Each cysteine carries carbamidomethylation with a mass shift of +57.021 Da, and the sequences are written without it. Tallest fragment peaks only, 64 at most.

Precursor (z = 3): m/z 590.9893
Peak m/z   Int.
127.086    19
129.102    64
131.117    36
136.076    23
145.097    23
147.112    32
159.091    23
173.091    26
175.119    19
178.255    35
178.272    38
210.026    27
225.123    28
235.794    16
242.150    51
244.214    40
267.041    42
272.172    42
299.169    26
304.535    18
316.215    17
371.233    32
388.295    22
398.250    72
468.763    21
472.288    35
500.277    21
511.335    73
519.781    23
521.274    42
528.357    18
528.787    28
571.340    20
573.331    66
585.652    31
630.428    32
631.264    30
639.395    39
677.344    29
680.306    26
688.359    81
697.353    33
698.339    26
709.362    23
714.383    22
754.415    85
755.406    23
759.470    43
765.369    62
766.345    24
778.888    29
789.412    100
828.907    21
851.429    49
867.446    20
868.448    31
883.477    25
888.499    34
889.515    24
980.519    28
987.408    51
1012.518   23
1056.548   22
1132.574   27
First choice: RIQLQDEEELEKLK
Match probability: 99%
Mods: none
Chemical formula: C76H131N21O27
Error: -3.5 ppm
Matched intensity: 29%
Bond coverage: 9 of 13
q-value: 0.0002
Source protein: Cytochrome P450 4A12A (Cyp4a12a, Q91WL5)
Position in protein: 269-282
Interpreted peaks:
- 127.086: b2-NH3(2+)
- 129.102: y1-H2O
- 147.112: y1
- 371.233: y6-H2O(2+)
- 388.295: y3
- 398.250: b3
- 500.277: y8-H2O(2+)
- 511.335: b4
- 630.428: y5
- 639.395: b5
- 754.415: b6
- 759.470: y6
- 883.477: b7
- 888.499: y7
- 1012.518: b8
- 1132.574: y9

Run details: Taxon: Mus musculus. Sample conditions: material: liver; time: adult; extract: 80S ribosome (monosome) proteins. The digest was prepared with trypsin. The spectra come from Orbitrap Fusion Lumos, and fragmentation was by HCD.